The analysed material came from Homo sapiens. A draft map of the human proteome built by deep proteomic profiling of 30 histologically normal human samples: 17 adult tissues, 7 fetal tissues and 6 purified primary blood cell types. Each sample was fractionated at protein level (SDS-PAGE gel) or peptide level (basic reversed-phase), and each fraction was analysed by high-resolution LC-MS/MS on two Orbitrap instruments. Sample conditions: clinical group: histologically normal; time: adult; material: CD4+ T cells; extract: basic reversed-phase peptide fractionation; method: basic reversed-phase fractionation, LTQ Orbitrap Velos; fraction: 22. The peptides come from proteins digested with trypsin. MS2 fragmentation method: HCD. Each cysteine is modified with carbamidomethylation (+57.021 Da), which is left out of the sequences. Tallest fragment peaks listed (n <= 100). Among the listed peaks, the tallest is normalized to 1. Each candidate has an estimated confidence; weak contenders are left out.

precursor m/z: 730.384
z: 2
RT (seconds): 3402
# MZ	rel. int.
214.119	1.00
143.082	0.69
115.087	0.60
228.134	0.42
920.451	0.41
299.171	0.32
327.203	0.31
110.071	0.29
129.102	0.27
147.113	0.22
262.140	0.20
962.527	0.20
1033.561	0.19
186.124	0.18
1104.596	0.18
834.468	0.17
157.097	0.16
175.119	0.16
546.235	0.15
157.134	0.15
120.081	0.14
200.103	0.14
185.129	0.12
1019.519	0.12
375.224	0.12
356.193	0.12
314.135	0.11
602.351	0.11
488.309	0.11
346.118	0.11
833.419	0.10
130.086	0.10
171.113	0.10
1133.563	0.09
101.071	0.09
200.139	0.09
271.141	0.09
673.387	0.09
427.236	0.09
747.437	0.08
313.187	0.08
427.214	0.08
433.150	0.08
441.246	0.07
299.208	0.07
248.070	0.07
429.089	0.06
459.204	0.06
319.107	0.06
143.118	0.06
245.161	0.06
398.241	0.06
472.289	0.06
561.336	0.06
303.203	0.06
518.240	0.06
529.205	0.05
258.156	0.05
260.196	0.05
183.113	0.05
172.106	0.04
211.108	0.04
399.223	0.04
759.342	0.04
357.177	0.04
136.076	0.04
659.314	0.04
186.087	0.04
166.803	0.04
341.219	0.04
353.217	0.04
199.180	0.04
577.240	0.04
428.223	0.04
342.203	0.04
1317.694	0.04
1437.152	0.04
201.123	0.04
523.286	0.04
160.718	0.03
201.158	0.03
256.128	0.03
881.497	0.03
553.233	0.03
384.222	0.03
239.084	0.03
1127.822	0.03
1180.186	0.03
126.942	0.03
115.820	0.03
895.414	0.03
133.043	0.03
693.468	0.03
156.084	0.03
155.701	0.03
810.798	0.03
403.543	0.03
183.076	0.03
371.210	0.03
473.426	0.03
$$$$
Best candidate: (carb)-VALNVSCANLLDK, 99%
Modified residues: carbamylation on the N-terminus; Theoretical neutral mass: 1458.7501 Da; Share of listed intensity explained: 60%; Cleavages seen: 12 of 12; Protein match: Copine-3 (CPNE3, O75131); Neutral mass: 1458.753 Da; Order taken from the database: none
Assignments: 115.087 [a1] | 129.102 [y1-H2O] | 130.086 [y1-NH3] | 133.043 [imm. C(cam)] | 143.082 [b1] | 147.113 [y1] | 157.134 [int. AL-CO] | 185.129 [int. AL] | 186.087 [int. AN] | 186.124 [a2] | 200.139 [int. LN-CO] | 214.119 [b2] | 228.134 [int. LN] | 248.070 [int. SC] | 262.140 [y2] | 299.171 [int. ALN] | 299.208 [a3] | 319.107 [int. SCA] | 327.203 [b3] | 341.219 [int. NLL] | 342.203 [int. LLD] | 346.118 [int. CAN] | 375.224 [y3] | 398.241 [int. ALNV] | 433.150 [int. SCAN] | 441.246 [b4] | 459.204 [int. CANL] | 488.309 [y4] | 523.286 [b5-NH3] | 602.351 [y5] | 673.387 [y6] | 833.419 [y7] | 920.451 [y8] | 1019.519 [y9] | 1133.563 [y10] | 1317.694 [y12]